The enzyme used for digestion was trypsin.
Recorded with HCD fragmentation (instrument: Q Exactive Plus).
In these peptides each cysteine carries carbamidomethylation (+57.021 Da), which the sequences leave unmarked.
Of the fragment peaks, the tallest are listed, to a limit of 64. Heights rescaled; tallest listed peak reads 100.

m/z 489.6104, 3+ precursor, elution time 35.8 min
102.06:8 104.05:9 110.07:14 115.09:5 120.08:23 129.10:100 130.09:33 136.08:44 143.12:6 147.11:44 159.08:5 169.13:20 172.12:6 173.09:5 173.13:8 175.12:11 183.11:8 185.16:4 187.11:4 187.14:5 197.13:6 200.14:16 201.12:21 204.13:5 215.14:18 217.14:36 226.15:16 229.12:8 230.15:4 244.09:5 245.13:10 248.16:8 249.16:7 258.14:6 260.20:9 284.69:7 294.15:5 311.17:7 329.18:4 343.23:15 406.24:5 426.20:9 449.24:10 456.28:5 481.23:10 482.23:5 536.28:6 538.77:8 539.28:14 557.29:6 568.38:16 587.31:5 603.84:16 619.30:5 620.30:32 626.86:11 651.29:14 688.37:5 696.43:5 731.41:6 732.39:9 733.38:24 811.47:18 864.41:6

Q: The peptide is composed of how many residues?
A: It contains 14 residues.

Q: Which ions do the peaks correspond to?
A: 147.11 y1 +K; 343.23 y3 +PV; 568.38 y5 +PK; 284.69 y5++; 696.43 y7 +GA; 811.47 y8 +D; 406.24 y8++; 329.18 b3 +EAK; 557.29 b5 +DL; 129.10 y1-H2O; 130.09 y1-NH3; 311.17 b3-H2O; 426.20 b4-H2O; 539.28 b5-H2O; 102.06 a1; 173.09 a2; 244.09 int. DGA

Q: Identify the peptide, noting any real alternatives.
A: EAKDLVDGAPKPVK
Reliability: 99%

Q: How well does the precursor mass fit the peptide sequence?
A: The error is -3.2 ppm, given a calculated m/z of 489.6120.